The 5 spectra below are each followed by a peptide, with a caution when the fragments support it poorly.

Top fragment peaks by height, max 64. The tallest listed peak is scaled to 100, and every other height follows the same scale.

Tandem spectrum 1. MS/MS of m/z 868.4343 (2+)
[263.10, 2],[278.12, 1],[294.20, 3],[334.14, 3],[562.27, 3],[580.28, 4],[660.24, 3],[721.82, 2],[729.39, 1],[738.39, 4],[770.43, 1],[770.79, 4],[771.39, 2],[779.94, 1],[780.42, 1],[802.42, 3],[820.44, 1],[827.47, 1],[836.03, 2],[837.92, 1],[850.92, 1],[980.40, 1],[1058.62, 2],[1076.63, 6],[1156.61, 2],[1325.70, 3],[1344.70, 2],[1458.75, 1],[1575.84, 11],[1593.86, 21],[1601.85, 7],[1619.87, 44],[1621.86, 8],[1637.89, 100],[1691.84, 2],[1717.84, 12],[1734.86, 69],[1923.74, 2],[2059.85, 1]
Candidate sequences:
* R(+6)NS(ph)TDSR(+6)PVSVTYR(+6) (0.35)
* R(+6)NSTDS(ph)R(+6)PVSVTYR(+6) (0.30)
* R(+6)NST(ph)DSR(+6)PVSVTYR(+6) (0.15)
These differ only in where the modification sits.
Organism: Homo sapiens
Assignments (top candidate):
[263.10, 2] <n/a>,[278.12, 1] <n/a>,[294.20, 3] <n/a>,[334.14, 3] <n/a>,[562.27, 3] <b5-H3PO4>,[580.28, 4] <n/a>,[660.24, 3] <b5>,[721.82, 2] <n/a>,[729.39, 1] <b13-H3PO4^2+>,[738.39, 4] <y13-H3PO4^2+>,[770.43, 1] <n/a>,[770.79, 4] <n/a>,[771.39, 2] <n/a>,[779.94, 1] <n/a>,[780.42, 1] <n/a>,[802.42, 3] <n/a>,[820.44, 1] <n/a>,[827.47, 1] <y7>,[836.03, 2] <n/a>,[837.92, 1] <n/a>,[850.92, 1] <n/a>,[980.40, 1] <n/a>,[1058.62, 2] <y9-H2O>,[1076.63, 6] <y9>,[1156.61, 2] <n/a>,[1325.70, 3] <n/a>,[1344.70, 2] <n/a>,[1458.75, 1] <n/a>,[1575.84, 11] <n/a>,[1593.86, 21] <n/a>,[1601.85, 7] <n/a>,[1619.87, 44] <n/a>,[1621.86, 8] <n/a>,[1637.89, 100] <n/a>,[1691.84, 2] <n/a>,[1717.84, 12] <n/a>,[1734.86, 69] <n/a>,[1923.74, 2] <n/a>,[2059.85, 1] <n/a>

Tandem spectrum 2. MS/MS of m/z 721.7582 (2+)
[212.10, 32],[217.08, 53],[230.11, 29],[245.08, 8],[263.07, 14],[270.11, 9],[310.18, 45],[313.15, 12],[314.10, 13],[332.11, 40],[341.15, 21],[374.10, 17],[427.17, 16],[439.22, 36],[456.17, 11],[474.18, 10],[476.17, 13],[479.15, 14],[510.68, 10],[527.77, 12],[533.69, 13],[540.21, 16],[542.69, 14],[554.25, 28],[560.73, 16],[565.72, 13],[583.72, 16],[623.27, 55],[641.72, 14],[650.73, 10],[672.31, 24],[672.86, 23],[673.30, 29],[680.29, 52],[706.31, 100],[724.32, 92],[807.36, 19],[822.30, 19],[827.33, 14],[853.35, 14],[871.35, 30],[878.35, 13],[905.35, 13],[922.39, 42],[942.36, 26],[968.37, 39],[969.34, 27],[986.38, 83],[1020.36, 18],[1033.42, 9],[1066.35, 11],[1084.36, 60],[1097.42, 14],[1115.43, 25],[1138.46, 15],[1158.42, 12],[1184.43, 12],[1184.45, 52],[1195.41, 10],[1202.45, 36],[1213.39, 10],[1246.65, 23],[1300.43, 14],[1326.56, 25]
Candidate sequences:
* AASEDM(ox)TS(ph)DEER(+6) (0.95)
* AASEDM(ox)T(ph)SDEER(+6) (0.05)
These differ only in where the modification sits.
Theoretical neutral mass: 1441.5012 Da | Share of listed intensity explained: 56% | Organism: Homo sapiens
Assignments (top candidate):
[212.10, 32] <b3-H2O>,[217.08, 53] <internal SE>,[230.11, 29] <b3>,[245.08, 8] <internal ED>,[263.07, 14] <internal DM(ox)>,[270.11, 9] <n/a>,[310.18, 45] <y2>,[313.15, 12] <n/a>,[314.10, 13] <internal SED-H2O>,[332.11, 40] <internal SED>,[341.15, 21] <b4-H2O>,[374.10, 17] <n/a>,[427.17, 16] <n/a>,[439.22, 36] <y3>,[456.17, 11] <b5-H2O>,[474.18, 10] <b5>,[476.17, 13] <y7-H2O^2+>,[479.15, 14] <internal SEDM(ox)>,[510.68, 10] <y8-CH4SO^2+>,[527.77, 12] <n/a>,[533.69, 13] <n/a>,[540.21, 16] <n/a>,[542.69, 14] <y8^2+>,[554.25, 28] <y4>,[560.73, 16] <n/a>,[565.72, 13] <n/a>,[583.72, 16] <n/a>,[623.27, 55] <y5-H3PO4>,[641.72, 14] <y10-H2O^2+>,[650.73, 10] <y10^2+>,[672.31, 24] <n/a>,[672.86, 23] <n/a>,[673.30, 29] <n/a>,[680.29, 52] <n/a>,[706.31, 100] <n/a>,[724.32, 92] <y6-H3PO4>,[807.36, 19] <n/a>,[822.30, 19] <y6>,[827.33, 14] <n/a>,[853.35, 14] <n/a>,[871.35, 30] <y7-H3PO4>,[878.35, 13] <n/a>,[905.35, 13] <n/a>,[922.39, 42] <n/a>,[942.36, 26] <n/a>,[968.37, 39] <n/a>,[969.34, 27] <y7>,[986.38, 83] <y8-H3PO4>,[1020.36, 18] <y8-CH4SO>,[1033.42, 9] <n/a>,[1066.35, 11] <y8-H2O>,[1084.36, 60] <y8>,[1097.42, 14] <n/a>,[1115.43, 25] <y9-H3PO4>,[1138.46, 15] <n/a>,[1158.42, 12] <n/a>,[1184.43, 12] <n/a>,[1184.45, 52] <n/a>,[1195.41, 10] <y9-H2O>,[1202.45, 36] <y10-H3PO4>,[1213.39, 10] <y9>,[1246.65, 23] <n/a>,[1300.43, 14] <y10>,[1326.56, 25] <n/a>

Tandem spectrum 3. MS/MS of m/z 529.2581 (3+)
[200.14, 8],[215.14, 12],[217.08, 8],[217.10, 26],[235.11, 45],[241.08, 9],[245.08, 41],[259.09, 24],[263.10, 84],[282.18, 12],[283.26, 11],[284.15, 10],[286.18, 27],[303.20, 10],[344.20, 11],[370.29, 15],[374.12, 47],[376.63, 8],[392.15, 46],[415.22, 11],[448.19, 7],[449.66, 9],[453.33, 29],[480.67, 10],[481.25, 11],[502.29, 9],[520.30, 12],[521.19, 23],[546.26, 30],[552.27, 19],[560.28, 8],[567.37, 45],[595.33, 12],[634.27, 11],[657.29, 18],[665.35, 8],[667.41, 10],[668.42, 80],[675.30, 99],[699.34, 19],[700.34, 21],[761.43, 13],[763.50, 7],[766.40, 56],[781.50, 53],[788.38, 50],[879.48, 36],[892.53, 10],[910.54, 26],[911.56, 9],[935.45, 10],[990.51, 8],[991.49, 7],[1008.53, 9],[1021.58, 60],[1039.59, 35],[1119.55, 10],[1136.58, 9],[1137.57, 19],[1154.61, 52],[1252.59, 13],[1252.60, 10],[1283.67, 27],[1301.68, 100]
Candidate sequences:
* SVFDEELTNT(ph)SK(+4)K(+4) (0.80)
* SVFDEELTNTS(ph)K(+4)K(+4) (0.20)
These differ only in where the modification sits.
Organism: Homo sapiens
Assignments (top candidate):
[200.14, 8] <n/a>,[215.14, 12] <internal LT>,[217.08, 8] <n/a>,[217.10, 26] <n/a>,[235.11, 45] <internal FD-CO>,[241.08, 9] <internal EE-H2O>,[245.08, 41] <internal DE>,[259.09, 24] <internal EE>,[263.10, 84] <internal FD>,[282.18, 12] <n/a>,[283.26, 11] <y2>,[284.15, 10] <n/a>,[286.18, 27] <n/a>,[303.20, 10] <n/a>,[344.20, 11] <n/a>,[370.29, 15] <y3>,[374.12, 47] <internal DEE>,[376.63, 8] <n/a>,[392.15, 46] <internal FDE>,[415.22, 11] <n/a>,[448.19, 7] <n/a>,[449.66, 9] <n/a>,[453.33, 29] <y4-H3PO4>,[480.67, 10] <n/a>,[481.25, 11] <n/a>,[502.29, 9] <n/a>,[520.30, 12] <y9-H3PO4^2+>,[521.19, 23] <internal FDEE>,[546.26, 30] <n/a>,[552.27, 19] <n/a>,[560.28, 8] <y9-H2O^2+>,[567.37, 45] <y5-H3PO4>,[595.33, 12] <n/a>,[634.27, 11] <n/a>,[657.29, 18] <n/a>,[665.35, 8] <y5>,[667.41, 10] <n/a>,[668.42, 80] <y6-H3PO4>,[675.30, 99] <n/a>,[699.34, 19] <n/a>,[700.34, 21] <y11^2+>,[761.43, 13] <n/a>,[763.50, 7] <n/a>,[766.40, 56] <y6>,[781.50, 53] <y7-H3PO4>,[788.38, 50] <n/a>,[879.48, 36] <y7>,[892.53, 10] <n/a>,[910.54, 26] <y8-H3PO4>,[911.56, 9] <n/a>,[935.45, 10] <n/a>,[990.51, 8] <y8-H2O>,[991.49, 7] <y8-NH3>,[1008.53, 9] <y8>,[1021.58, 60] <n/a>,[1039.59, 35] <y9-H3PO4>,[1119.55, 10] <y9-H2O>,[1136.58, 9] <n/a>,[1137.57, 19] <y9>,[1154.61, 52] <y10-H3PO4>,[1252.59, 13] <y10>,[1252.60, 10] <n/a>,[1283.67, 27] <n/a>,[1301.68, 100] <y11-H3PO4>

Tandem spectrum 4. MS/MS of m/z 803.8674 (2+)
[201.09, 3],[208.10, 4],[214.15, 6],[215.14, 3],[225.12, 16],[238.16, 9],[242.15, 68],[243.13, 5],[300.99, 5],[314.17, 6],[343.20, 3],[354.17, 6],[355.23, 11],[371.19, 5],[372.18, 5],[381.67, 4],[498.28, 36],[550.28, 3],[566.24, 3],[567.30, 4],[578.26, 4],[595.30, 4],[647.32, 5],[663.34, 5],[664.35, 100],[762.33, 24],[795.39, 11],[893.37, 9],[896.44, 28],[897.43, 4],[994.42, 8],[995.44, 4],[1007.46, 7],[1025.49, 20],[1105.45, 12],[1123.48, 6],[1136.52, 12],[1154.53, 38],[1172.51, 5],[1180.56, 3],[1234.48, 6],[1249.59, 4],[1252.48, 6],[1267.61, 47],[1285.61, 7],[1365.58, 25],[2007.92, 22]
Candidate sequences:
* LQLEETMPS(ph)PYGR(+6) (0.99)
Theoretical neutral mass: 1605.7205 Da | Share of listed intensity explained: 79% | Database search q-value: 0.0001 | Organism: Homo sapiens
Assignments:
[201.09, 3] <n/a>,[208.10, 4] <n/a>,[214.15, 6] <a2>,[215.14, 3] <n/a>,[225.12, 16] <b2-NH3>,[238.16, 9] <y2>,[242.15, 68] <b2>,[243.13, 5] <n/a>,[300.99, 5] <n/a>,[314.17, 6] <n/a>,[343.20, 3] <n/a>,[354.17, 6] <internal LEE-H2O>,[355.23, 11] <b3>,[371.19, 5] <internal QLE>,[372.18, 5] <internal LEE>,[381.67, 4] <y6^2+>,[498.28, 36] <y4>,[550.28, 3] <n/a>,[566.24, 3] <n/a>,[567.30, 4] <y5-H3PO4>,[578.26, 4] <n/a>,[595.30, 4] <n/a>,[647.32, 5] <n/a>,[663.34, 5] <n/a>,[664.35, 100] <y6-H3PO4>,[762.33, 24] <y6>,[795.39, 11] <y7-H3PO4>,[893.37, 9] <y7>,[896.44, 28] <y8-H3PO4>,[897.43, 4] <n/a>,[994.42, 8] <y8>,[995.44, 4] <n/a>,[1007.46, 7] <n/a>,[1025.49, 20] <y9-H3PO4>,[1105.45, 12] <y9-H2O>,[1123.48, 6] <n/a>,[1136.52, 12] <n/a>,[1154.53, 38] <y10-H3PO4>,[1172.51, 5] <n/a>,[1180.56, 3] <n/a>,[1234.48, 6] <y10-H2O>,[1249.59, 4] <n/a>,[1252.48, 6] <n/a>,[1267.61, 47] <y11-H3PO4>,[1285.61, 7] <n/a>,[1365.58, 25] <y11>,[2007.92, 22] <n/a>

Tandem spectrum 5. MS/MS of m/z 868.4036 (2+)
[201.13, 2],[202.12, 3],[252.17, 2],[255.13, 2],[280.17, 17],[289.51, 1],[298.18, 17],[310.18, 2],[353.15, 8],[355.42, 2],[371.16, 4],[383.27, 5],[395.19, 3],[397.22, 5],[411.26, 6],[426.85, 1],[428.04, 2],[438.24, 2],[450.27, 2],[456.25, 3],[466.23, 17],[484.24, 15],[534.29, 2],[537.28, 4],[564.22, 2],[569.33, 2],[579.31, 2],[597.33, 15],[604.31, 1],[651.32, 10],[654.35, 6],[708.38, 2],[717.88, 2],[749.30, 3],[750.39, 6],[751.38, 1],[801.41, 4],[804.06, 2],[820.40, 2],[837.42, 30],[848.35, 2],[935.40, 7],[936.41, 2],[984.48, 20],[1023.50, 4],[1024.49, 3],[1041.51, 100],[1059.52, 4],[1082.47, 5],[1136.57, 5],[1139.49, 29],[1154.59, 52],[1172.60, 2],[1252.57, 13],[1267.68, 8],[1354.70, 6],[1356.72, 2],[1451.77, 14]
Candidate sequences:
* ADPSLLGFSVNAS(ph)SER(+6) (0.90)
* ADPSLLGFSVNASS(ph)ER(+6) (0.05)
These differ only in where the modification sits.
Theoretical neutral mass: 1734.7921 Da | Share of listed intensity explained: 88% | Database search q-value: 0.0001 | Organism: Homo sapiens
Assignments (top candidate):
[201.13, 2] <internal SL>,[202.12, 3] <n/a>,[252.17, 2] <n/a>,[255.13, 2] <n/a>,[280.17, 17] <internal PSL-H2O>,[289.51, 1] <n/a>,[298.18, 17] <internal PSL>,[310.18, 2] <y2>,[353.15, 8] <b4-H2O>,[355.42, 2] <n/a>,[371.16, 4] <b4>,[383.27, 5] <n/a>,[395.19, 3] <n/a>,[397.22, 5] <y3>,[411.26, 6] <internal PSLL>,[426.85, 1] <n/a>,[428.04, 2] <n/a>,[438.24, 2] <n/a>,[450.27, 2] <n/a>,[456.25, 3] <a5>,[466.23, 17] <b5-H2O>,[484.24, 15] <b5>,[534.29, 2] <n/a>,[537.28, 4] <y5-H3PO4>,[564.22, 2] <y4>,[569.33, 2] <n/a>,[579.31, 2] <b6-H2O>,[597.33, 15] <b6>,[604.31, 1] <n/a>,[651.32, 10] <y6-H3PO4>,[654.35, 6] <b7>,[708.38, 2] <n/a>,[717.88, 2] <n/a>,[749.30, 3] <y6>,[750.39, 6] <y7-H3PO4>,[751.38, 1] <n/a>,[801.41, 4] <b8>,[804.06, 2] <n/a>,[820.40, 2] <n/a>,[837.42, 30] <y8-H3PO4>,[848.35, 2] <y7>,[935.40, 7] <y8>,[936.41, 2] <n/a>,[984.48, 20] <y9-H3PO4>,[1023.50, 4] <n/a>,[1024.49, 3] <n/a>,[1041.51, 100] <y10-H3PO4>,[1059.52, 4] <n/a>,[1082.47, 5] <y9>,[1136.57, 5] <n/a>,[1139.49, 29] <y10>,[1154.59, 52] <b12-H2O>,[1172.60, 2] <b12>,[1252.57, 13] <y11>,[1267.68, 8] <y12-H3PO4>,[1354.70, 6] <y13-H3PO4>,[1356.72, 2] <n/a>,[1451.77, 14] <y14-H3PO4>

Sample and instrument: Organism: Homo sapiens. Cleavage enzyme: trypsin. Acquisition instrument: Q Exactive HF-X. Fragment peaks have been charge-reduced to 1+ wherever their charge could be determined.